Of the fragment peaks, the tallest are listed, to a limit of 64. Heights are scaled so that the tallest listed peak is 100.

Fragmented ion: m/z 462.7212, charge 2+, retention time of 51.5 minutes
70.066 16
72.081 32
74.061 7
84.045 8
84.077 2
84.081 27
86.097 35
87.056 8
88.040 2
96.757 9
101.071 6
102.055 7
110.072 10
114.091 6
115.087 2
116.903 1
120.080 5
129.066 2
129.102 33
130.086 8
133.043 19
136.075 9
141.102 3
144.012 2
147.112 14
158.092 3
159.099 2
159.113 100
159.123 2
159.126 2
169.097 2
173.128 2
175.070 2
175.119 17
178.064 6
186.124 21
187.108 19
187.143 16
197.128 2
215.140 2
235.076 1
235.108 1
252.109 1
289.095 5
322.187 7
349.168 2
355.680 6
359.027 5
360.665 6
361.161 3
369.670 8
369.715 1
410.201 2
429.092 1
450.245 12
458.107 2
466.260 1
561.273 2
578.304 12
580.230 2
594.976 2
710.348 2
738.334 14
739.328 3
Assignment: SVC[+57.0215]QQFR
Assignment confidence: almost certain
Modifications: carbamidomethylation on C3
Molecular formula: C38H61N13O12S
Calculated monoisotopic mass: 923.4283 Da
Precursor mass error: -0.5 ppm
Backbone bonds with an ion: 5 of 6
Protein match: AAA+ ATPase domain-containing protein (TRIADDRAFT_18708, B3RI54)
Protein positions: 409-415
Measured neutral mass: 923.428 Da
Order not fixed by the main ion series: S1-V2
Peak annotations:
  159.113 a2
  72.081 immonium V
  187.108 b2
  133.043 immonium C(cam)
  175.119 y1
  738.334 y5
  578.304 y4
  450.245 y3
  84.045 immonium Q-17
  369.670 y5(2+)
  322.187 y2
  101.071 immonium Q
  120.080 immonium F
  289.095 internal-C[+57.0215]Q
  158.092 y1-17
  361.161 y5-17(2+)
  169.097 b2-18
  561.273 y4-17

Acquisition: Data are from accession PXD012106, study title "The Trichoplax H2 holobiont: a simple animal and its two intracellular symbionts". The material is from Trichoplax sp. H2. Conditions of this sample: material: whole animals. Proteins were digested with trypsin. Spectra were recorded on Q Exactive using HCD fragmentation.